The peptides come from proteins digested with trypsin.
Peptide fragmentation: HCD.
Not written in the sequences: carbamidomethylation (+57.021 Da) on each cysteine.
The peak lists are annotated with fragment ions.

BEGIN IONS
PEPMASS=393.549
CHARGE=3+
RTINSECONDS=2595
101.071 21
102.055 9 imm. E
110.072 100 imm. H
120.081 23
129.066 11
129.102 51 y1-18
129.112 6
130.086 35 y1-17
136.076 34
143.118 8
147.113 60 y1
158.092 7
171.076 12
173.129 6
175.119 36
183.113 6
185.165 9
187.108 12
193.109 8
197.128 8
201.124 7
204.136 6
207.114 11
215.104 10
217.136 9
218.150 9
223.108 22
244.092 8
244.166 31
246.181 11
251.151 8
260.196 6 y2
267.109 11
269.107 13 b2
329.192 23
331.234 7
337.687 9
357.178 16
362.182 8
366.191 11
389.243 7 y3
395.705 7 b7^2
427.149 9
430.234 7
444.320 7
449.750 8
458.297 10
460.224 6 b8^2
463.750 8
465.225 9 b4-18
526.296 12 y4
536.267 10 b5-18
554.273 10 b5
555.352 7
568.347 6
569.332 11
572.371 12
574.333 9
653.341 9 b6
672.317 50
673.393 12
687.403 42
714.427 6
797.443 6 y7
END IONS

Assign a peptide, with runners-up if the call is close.
HMLTAVHELK
Estimated confidence: 99%

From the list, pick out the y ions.
y1, y2, y3, y4 and y7.

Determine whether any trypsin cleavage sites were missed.
Missed cleavages: none.

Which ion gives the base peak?
m/z 110.072 corresponds to imm. H, i.e. the immonium ion of histidine.